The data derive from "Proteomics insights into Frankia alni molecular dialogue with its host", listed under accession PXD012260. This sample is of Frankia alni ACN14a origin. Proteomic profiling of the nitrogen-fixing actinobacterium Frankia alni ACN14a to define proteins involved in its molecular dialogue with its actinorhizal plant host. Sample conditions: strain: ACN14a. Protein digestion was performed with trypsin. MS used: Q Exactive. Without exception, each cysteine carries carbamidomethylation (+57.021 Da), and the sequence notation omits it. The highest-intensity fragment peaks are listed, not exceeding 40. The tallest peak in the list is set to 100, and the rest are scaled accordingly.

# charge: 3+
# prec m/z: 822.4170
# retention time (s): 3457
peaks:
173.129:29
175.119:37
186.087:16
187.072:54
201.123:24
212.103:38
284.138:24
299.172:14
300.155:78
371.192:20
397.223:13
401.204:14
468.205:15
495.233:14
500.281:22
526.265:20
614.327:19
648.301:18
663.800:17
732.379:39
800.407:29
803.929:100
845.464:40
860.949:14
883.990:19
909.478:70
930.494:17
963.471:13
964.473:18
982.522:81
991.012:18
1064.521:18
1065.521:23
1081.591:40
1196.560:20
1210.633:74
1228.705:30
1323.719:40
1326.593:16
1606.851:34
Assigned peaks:
- internal-LS-CO, 173.129
- y1, 175.119
- internal-AN, 186.087
- b2, 187.072
- internal-LS, 201.123
- internal-PN, 212.103
- internal-PW, 284.138
- internal-LAN, 299.172
- b3, 300.155
- b4, 371.192
- internal-PWI, 397.223
- b5-NH3, 468.205
- internal-PNPW, 495.233
- internal-PWIE, 526.265
- b6, 648.301
- y6, 732.379
- y13++, 803.929
- y7, 845.464
- y14++, 860.949
- y15++, 909.478
- y8, 982.522
- y16++, 991.012
- y9, 1081.591
- y10, 1210.633
- y11, 1323.719
- y13, 1606.851
Peptide: DALANYPNPWIEVHLSNVWAR
Reliability: 99%
Chemical formula: C114H165N31O31
Mass error: +0.2 ppm
Cleavages seen: 14 of 20
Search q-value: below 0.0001
Species: Frankia alni
Order taken from the database: D1-A2, P9-W10, S16-A20